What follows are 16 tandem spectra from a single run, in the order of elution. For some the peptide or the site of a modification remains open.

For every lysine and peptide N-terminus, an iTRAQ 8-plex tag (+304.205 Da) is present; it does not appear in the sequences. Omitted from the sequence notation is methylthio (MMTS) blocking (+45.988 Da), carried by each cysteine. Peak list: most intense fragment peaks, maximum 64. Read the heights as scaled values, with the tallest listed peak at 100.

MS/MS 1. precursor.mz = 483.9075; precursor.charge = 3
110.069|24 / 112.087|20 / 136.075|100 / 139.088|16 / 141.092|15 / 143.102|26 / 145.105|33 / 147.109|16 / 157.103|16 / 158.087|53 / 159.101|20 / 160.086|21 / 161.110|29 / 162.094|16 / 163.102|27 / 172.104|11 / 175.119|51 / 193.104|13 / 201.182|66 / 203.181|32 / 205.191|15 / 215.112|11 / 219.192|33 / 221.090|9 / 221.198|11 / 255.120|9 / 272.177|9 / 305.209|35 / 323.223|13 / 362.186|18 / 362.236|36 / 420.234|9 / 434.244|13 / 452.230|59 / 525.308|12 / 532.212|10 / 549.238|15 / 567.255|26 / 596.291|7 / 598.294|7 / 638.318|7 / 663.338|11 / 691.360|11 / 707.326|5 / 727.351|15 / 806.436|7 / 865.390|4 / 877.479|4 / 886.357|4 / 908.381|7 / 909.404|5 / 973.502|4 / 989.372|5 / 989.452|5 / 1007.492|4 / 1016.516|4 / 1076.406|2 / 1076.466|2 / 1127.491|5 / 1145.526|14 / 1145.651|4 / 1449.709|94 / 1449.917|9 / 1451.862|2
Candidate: GYSDRDGYGR [firm, 99%]
Assignments: 175.12 is y_1 +R, 452.23 is y_4 +GYG, 567.26 is y_5 +D, 362.19 is y_6++ +R, 362.24 is b_1 +G, 525.31 is b_2 +Y, 727.35 is b_4 +SD, 215.11 is y_2-NH3, 549.24 is y_5-H2O, 908.38 is y_8-NH3, 1449.71 is precursor, 112.09 is Imm-R-NH3, 136.08 is Imm-Y

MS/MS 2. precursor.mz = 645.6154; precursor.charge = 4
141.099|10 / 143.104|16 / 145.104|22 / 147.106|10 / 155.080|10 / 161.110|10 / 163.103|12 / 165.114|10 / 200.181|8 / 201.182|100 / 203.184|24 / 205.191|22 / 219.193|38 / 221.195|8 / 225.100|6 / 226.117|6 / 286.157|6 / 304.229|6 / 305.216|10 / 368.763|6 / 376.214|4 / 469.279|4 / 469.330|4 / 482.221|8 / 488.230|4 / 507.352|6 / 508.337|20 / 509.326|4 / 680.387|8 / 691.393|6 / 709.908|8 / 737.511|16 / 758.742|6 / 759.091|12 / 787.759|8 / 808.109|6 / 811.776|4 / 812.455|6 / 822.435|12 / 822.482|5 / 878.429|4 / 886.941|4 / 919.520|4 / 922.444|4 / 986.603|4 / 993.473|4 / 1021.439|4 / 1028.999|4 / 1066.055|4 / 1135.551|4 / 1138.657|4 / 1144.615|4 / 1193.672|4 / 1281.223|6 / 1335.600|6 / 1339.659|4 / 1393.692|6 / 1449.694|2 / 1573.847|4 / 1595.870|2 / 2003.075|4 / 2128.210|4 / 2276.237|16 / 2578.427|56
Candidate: KAEGGGGGGRPGAPAAGDGK [good, 90%]
Assignments: 508.34 is y_2 +GK, 680.39 is y_4 +GD, 376.21 is y_5++ +A, 919.52 is y_7 +PA, 1144.62 is y_10 +PGA, 737.51 is b_1 +K, 709.91 is b_10-NH3++

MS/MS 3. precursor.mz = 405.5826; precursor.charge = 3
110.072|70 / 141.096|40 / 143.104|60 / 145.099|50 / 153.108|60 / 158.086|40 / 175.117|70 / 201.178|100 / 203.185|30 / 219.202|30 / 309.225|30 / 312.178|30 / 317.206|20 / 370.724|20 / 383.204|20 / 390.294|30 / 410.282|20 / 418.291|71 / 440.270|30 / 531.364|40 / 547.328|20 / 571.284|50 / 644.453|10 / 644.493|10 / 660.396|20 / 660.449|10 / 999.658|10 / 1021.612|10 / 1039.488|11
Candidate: LLLAGMHR [tentative, 60%]
Assignments: 175.12 is y_1 +R, 312.18 is y_2 +H, 571.28 is y_5 +AGM, 418.29 is b_1 +L, 531.36 is b_2 +L, 644.45 is b_3 +L, 390.29 is a_1, 110.07 is Imm-H

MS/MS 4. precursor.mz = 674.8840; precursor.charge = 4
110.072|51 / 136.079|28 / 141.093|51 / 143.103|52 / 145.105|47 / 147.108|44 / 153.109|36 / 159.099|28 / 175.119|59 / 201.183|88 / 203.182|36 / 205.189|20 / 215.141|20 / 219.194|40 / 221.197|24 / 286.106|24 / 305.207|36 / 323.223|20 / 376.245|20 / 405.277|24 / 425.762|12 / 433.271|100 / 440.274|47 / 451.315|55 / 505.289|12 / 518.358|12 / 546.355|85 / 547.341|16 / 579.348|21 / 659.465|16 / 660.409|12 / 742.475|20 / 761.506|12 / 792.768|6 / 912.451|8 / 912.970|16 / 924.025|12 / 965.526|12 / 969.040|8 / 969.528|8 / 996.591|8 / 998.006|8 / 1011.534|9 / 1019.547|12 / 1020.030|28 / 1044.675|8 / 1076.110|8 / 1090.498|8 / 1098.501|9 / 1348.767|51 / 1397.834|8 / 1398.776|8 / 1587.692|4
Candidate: QLLTLSSELSQARDENKR [good, 90%]
Assignments: 175.12 is y_1 +R, 425.76 is y_4++ +ENK, 965.53 is y_5 +D, 969.04 is y_14++, 1019.55 is y_15++ +T, 433.27 is b_1 +Q, 546.36 is b_2 +L, 924.03 is b_14++, 742.48 is b_4-H2O, 405.28 is a_1, 518.36 is a_2, 1348.77 is precursor++

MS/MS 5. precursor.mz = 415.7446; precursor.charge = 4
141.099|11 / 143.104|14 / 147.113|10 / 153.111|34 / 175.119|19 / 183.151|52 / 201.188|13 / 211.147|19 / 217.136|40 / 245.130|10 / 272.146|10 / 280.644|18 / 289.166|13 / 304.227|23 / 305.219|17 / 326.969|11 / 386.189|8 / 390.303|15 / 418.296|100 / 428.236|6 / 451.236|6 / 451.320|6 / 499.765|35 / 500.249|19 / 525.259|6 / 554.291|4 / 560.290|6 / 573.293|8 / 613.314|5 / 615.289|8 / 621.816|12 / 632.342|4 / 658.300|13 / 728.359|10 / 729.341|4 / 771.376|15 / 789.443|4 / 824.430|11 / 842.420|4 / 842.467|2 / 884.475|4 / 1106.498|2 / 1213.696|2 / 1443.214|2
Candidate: LPFPIIDDRNR [firm, 98%]
Assignments: 175.12 is y_1 +R, 289.17 is y_2 +N, 560.29 is y_4 +DR, 280.64 is y_4++, 499.77 is y_8++, 418.30 is b_1 +L, 428.24 is y_3-NH3, 658.30 is y_5-NH3, 771.38 is y_6-NH3, 386.19 is y_6-NH3++, 884.48 is y_7-NH3, 613.31 is y_10-NH3++, 390.30 is a_1, 245.13 is int. PF, 500.25 is int. IDDR

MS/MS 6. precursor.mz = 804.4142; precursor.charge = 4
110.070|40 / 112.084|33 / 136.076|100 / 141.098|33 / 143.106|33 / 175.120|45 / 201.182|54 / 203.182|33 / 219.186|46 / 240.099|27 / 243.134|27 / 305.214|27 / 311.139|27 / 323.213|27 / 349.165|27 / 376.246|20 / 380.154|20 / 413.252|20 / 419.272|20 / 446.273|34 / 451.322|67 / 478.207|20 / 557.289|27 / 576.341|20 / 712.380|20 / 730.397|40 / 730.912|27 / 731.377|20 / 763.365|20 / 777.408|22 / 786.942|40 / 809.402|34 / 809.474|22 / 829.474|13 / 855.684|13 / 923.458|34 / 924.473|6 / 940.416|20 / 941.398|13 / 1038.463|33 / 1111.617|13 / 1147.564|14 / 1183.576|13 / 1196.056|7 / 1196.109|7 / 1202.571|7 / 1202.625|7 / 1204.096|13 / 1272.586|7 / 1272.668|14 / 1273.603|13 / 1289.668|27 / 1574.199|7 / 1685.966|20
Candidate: LNQSQREELGLIEQAYDNPHEALSR [good, 90%]
Assignments: 175.12 is y_1 +R, 446.27 is y_4 +ALS, 712.38 is y_6 +HE, 923.46 is y_8 +NP, 1272.59 is y_11 +AYD, 1289.67 is b_8, 730.40 is b_10++ +LG, 786.94 is b_11++ +L, 1685.97 is b_12 +I, 1272.67 is b_8-NH3, 349.17 is int. NPH, 478.21 is int. NPHE, 110.07 is Imm-H, 136.08 is Imm-Y, 305.21 is cleaved tag

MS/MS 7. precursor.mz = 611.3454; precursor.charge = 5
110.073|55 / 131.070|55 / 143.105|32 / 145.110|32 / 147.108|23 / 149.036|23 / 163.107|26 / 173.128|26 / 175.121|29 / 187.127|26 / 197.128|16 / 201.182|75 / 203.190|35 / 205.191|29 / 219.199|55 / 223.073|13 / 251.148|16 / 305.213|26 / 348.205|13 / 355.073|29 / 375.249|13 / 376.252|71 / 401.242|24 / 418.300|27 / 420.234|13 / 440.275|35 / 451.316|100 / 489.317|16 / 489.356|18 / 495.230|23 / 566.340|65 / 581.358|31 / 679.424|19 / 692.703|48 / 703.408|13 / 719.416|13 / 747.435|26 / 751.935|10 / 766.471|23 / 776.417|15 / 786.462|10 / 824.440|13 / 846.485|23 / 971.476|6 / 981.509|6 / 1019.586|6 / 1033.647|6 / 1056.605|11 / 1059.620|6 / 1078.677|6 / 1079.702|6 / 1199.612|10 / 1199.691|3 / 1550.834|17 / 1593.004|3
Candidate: ALEEVPIHIEDPPFPSLRQEK [good, 85%]
Assignments: 451.32 is y_1 +K, 581.36 is y_7++, 703.41 is y_9++ +PF, 751.94 is y_10++ +P, 376.25 is b_1 +A, 846.49 is b_5, 1056.61 is b_7 +PI, 1550.83 is b_11, 824.44 is b_12++ +P, 348.21 is int. PIH, 110.07 is Imm-H, 305.21 is cleaved tag

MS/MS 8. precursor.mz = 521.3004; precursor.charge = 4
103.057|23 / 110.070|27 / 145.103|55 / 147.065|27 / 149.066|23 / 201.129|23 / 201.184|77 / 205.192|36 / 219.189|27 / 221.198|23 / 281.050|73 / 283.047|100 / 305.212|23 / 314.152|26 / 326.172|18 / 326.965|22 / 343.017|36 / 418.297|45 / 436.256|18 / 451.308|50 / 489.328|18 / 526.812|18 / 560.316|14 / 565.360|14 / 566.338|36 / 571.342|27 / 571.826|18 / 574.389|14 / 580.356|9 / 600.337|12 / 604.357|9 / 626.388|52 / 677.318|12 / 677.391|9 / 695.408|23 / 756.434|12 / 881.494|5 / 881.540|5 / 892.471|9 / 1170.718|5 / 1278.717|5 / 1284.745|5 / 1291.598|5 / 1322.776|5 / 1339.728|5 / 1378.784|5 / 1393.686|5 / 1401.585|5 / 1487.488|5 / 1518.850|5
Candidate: LAHPFSLAVFEDK [fair, 65%]
Assignments: 451.31 is y_1 +K, 566.34 is y_2 +D, 418.30 is b_1 +L, 489.33 is b_2 +A, 626.39 is b_3 +H, 571.34 is b_8++, 526.81 is b_7-H2O++, 110.07 is Imm-H, 305.21 is cleaved tag

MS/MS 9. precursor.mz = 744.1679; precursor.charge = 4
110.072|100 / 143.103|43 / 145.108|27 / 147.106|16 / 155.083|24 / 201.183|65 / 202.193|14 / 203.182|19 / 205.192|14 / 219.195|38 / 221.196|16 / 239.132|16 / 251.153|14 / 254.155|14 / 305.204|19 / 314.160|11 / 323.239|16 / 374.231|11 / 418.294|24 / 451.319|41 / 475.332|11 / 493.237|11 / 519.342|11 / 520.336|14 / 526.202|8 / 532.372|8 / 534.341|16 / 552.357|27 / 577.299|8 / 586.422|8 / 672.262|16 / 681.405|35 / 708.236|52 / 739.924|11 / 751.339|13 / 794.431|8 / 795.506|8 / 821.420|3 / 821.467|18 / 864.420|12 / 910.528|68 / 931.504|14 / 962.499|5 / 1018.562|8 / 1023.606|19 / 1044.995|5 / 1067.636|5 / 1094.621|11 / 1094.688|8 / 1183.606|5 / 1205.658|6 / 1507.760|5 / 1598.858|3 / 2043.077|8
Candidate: LTLYDIAHTPGVAADLSHIETK [firm, 99%]
Assignments: 451.32 is y_1 +K, 552.36 is y_2 +T, 681.41 is y_3 +E, 821.47 is y_13++, 418.29 is b_1 +L, 519.34 is b_2 +T, 795.51 is b_4 +LY, 910.53 is b_5 +D, 1023.61 is b_6 +I, 1094.62 is b_7 +A, 2043.08 is b_17, 931.50 is y_15-H2O++, 739.92 is precursor-NH3++++, 110.07 is Imm-H

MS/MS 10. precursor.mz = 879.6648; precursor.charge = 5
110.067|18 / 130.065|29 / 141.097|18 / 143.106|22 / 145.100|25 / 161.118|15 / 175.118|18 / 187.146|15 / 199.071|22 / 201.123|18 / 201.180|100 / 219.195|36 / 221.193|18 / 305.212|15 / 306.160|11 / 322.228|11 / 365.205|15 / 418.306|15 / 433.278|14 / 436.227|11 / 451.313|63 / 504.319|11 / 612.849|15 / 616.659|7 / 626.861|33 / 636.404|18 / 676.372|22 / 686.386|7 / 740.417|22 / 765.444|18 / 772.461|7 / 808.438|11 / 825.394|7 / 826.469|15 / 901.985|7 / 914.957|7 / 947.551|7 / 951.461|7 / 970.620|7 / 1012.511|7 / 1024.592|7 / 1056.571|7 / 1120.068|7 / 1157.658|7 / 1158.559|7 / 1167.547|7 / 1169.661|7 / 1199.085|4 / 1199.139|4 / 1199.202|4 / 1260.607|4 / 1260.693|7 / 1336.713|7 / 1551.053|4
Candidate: KEEQEVQATLESEEVDLNAGLHGNWTLENAK [good, 90%]
Assignments: 451.31 is y_1 +K, 636.40 is y_3 +NA, 765.44 is y_4 +E, 1336.71 is y_9, 626.86 is b_5++, 740.42 is b_7++ +VQ, 826.47 is b_9++ +AT, 1120.07 is b_14++, 1199.09 is y_19-NH3++, 305.21 is cleaved tag

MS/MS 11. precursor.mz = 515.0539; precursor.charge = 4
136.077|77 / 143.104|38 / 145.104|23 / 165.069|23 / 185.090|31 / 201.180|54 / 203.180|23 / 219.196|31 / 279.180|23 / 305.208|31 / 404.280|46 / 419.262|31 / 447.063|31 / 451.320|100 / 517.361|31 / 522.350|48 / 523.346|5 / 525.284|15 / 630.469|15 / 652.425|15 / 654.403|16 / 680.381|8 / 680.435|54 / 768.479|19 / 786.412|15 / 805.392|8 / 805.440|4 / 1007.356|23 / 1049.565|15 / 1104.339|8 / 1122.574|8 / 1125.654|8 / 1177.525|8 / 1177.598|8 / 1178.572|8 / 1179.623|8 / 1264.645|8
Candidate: VLYLPSFFTYAK [good, 90%]
Assignments: 451.32 is y_1 +K, 522.35 is y_2 +A, 404.28 is b_1 +V, 517.36 is b_2 +L, 680.44 is b_3 +Y, 680.38 is y_9-H2O++, 652.43 is a_3, 185.09 is int. PS, 136.08 is Imm-Y

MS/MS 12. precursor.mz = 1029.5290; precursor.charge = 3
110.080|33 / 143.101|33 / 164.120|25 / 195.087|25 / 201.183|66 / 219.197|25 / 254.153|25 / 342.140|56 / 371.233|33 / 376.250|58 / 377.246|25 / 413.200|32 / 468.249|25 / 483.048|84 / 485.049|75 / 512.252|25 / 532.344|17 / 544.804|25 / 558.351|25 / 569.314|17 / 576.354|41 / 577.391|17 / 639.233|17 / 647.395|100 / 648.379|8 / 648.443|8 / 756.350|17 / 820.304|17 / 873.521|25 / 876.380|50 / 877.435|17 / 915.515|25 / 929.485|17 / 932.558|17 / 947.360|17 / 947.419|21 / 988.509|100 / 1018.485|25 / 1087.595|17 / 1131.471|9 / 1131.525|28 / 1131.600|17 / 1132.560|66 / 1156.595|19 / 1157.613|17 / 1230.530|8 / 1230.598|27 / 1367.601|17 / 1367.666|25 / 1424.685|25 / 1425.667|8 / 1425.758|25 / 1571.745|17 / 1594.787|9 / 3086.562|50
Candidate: ATVAPEDVSEVIFGHVLAAGCGQNPVR [good, 90%]
Assignments: 371.23 is y_3 +PVR, 876.38 is y_8, 947.42 is y_9 +A, 1131.53 is y_11 +LA, 1230.60 is y_12 +V, 1367.67 is y_13 +H, 1424.69 is y_14 +G, 1571.75 is y_15 +F, 376.25 is b_1 +A, 647.40 is b_4 +TVA, 988.51 is b_7 +PED, 1087.60 is b_8 +V, 468.25 is y_4-NH3, 558.35 is b_3-H2O, 1156.60 is b_9-H2O, 3086.56 is precursor

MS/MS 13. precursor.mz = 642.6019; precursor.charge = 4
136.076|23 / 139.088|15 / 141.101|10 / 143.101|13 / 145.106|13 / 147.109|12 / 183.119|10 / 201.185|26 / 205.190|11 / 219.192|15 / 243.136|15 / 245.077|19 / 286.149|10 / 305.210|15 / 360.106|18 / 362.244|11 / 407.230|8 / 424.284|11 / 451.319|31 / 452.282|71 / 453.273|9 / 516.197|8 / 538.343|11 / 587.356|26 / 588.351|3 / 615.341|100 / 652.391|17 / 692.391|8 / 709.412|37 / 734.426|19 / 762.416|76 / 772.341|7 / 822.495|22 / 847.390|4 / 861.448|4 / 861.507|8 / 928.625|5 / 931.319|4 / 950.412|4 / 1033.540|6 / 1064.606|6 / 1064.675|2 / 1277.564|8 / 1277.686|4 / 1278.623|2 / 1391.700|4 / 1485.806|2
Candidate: FYFVGDEDLLEIIGNSK [firm, 99%]
Assignments: 451.32 is y_1 +K, 538.34 is y_2 +S, 652.39 is y_3 +N, 709.41 is y_4 +G, 822.50 is y_5 +I, 1064.61 is y_7 +EI, 452.28 is b_1 +F, 615.34 is b_2 +Y, 762.42 is b_3 +F, 1033.54 is b_6 +VGD, 692.39 is y_4-NH3, 424.28 is a_1, 587.36 is a_2, 734.43 is a_3, 245.08 is int. DE, 136.08 is Imm-Y, 305.21 is cleaved tag

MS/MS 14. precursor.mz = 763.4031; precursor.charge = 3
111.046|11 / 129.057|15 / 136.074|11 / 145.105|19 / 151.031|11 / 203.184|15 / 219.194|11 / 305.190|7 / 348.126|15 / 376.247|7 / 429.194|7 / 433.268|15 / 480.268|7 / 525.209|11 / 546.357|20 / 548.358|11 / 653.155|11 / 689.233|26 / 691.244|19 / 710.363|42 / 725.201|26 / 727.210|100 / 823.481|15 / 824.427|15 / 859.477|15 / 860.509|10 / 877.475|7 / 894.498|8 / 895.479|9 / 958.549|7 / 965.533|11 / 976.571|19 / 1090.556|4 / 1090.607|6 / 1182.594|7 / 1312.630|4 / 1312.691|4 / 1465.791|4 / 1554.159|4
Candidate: AGIETTVMTDAAIFAVMSR [good, 90%]
Assignments: 710.36 is y_6, 894.50 is y_8 +AI, 965.53 is y_9 +A, 1312.63 is y_12 +MTD, 376.25 is b_1 +A, 433.27 is b_2 +G, 546.36 is b_3 +I, 976.57 is b_7, 877.48 is y_8-NH3, 859.48 is b_6-H2O, 958.55 is b_7-H2O

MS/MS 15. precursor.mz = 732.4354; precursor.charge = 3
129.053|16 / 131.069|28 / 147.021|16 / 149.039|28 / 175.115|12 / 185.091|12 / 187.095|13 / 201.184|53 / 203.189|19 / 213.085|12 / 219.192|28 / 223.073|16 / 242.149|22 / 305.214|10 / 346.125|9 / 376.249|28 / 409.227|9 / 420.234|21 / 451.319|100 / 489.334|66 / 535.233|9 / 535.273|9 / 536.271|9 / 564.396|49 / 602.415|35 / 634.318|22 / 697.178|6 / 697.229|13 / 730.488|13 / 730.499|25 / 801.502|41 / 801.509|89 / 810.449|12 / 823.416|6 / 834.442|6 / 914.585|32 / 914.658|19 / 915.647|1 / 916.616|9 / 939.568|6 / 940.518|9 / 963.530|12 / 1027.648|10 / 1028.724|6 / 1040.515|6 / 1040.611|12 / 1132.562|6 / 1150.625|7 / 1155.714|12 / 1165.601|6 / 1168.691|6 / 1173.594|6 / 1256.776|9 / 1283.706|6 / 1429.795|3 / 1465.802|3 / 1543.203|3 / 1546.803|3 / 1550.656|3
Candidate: ALLQAILQTEDMLK [firm, 99%]
Assignments: 451.32 is y_1 +K, 564.40 is y_2 +L, 1465.80 is y_10, 376.25 is b_1 +A, 489.33 is b_2 +L, 602.42 is b_3 +L, 730.49 is b_4 +Q, 801.51 is b_5 +A, 914.59 is b_6 +I, 1256.78 is b_9 +LQT, 1150.63 is y_7-H2O, 242.15 is int. LQ, 346.13 is int. TED

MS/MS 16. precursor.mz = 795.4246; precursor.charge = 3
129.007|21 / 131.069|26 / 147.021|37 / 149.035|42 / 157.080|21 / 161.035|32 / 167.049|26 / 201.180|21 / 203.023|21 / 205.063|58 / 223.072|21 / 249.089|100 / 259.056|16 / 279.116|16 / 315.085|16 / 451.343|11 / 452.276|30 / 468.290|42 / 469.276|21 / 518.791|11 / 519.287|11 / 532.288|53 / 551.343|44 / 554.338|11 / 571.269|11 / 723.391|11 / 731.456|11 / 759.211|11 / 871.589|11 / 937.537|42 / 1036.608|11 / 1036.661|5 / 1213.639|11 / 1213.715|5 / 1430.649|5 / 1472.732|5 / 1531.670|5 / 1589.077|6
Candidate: FVPFAAVAAANCINIPLM(ox)R [good, 90%]
Assignments: 532.29 is y_4, 452.28 is b_1 +F, 551.34 is b_2 +V, 937.54 is b_6, 1036.61 is b_7 +V, 468.29 is y_4-CH4SO

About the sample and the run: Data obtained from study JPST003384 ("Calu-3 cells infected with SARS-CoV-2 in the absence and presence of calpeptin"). In terms of species, the sample is from Homo sapiens. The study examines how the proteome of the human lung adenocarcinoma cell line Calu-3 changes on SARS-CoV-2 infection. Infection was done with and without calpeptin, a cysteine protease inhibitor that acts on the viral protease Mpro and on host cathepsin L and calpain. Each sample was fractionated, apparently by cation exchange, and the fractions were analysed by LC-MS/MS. Recorded for this sample: strain: Calu-3; material: cells. Peptides were produced with trypsin as the protease. Mass spectrometer: TripleTOF 5600.